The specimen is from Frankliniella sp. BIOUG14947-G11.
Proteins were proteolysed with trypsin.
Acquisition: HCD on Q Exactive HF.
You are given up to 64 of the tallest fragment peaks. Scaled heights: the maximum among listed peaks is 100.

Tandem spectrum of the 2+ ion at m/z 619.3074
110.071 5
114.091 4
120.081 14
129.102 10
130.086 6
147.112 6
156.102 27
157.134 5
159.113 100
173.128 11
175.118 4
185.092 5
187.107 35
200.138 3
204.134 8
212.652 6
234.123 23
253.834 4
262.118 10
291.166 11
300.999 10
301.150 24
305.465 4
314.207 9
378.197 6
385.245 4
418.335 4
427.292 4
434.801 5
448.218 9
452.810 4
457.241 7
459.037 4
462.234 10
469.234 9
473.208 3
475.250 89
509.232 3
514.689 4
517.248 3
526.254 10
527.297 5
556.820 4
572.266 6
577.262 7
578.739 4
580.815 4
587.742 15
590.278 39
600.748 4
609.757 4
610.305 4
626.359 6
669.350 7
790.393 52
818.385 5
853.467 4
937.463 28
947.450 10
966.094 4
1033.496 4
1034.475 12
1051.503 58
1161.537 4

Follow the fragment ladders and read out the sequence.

The uncharged mass of the precursor at m/z 619.3074 (2+) is 1236.600 Da.

Take water plus a proton (19.018) as the start and read the y series from the C-terminus:
y1 147.112: +128.094 = K
y2 204.134: +57.022 = G
y3 291.166: +87.032 = S
y4 378.197: +87.031 = S
y5 475.250: +97.053 = P
y6 590.278: +115.028 = D
y? 790.393: +200.115 = a gap, perhaps L/I + S, or T + V
y? 937.463: +147.070 = F
y? 1051.503: +114.040 = N
Taking the last y ion from MH+ leaves 186.10 = a gap, perhaps S + V

b series, N-terminal residue first, counted from a proton (1.007):
b2 187.107: +186.100 = a gap, perhaps S + V
b3 301.150: +114.043 = N
b4 448.218: +147.068 = F
b? 947.450: +499.232 = a stretch that the mass alone does not identify
b? 1034.475: +87.025 = S
Last b ion to MH+ minus water: 185.12 = a gap, perhaps G + K

The steps fix [gap 186.100]NF[gap 200.115]DPSSGK, where a mass stands for residues that they leave open.

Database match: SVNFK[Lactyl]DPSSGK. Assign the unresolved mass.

SV accounts for the 186.100 gap (calc. 186.100).
K[Lactyl] accounts for the 200.115 gap (calc. 200.116).
Calculated mass 1236.599 Da; observed 1236.600 Da.

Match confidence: highly likely
What each peak is: 120.081 -> F immonium, 129.102 -> y_1-H2O, 130.086 -> y_1-NH3, 147.112 -> y_1, 159.113 -> a_2, 185.092 -> internal-PS, 187.107 -> b_2, 204.134 -> y_2, 234.123 -> internal-NF-CO, 262.118 -> internal-NF, 291.166 -> y_3, 301.150 -> b_3, 378.197 -> y_4, 448.218 -> b_4, 457.241 -> y_5-H2O, 462.234 -> internal-NFK[Lactyl], 469.234 -> y_8++, 475.250 -> y_5, 509.232 -> b_9-NH3++, 517.248 -> y_9-H2O++, 526.254 -> y_9++, 572.266 -> y_6-H2O, 577.262 -> internal-NFK[Lactyl]D, 590.278 -> y_6, 610.305 -> precursor-H2O++, 790.393 -> y_7, 937.463 -> y_8, 947.450 -> b_8, 1033.496 -> y_9-H2O, 1034.475 -> b_9, 1051.503 -> y_9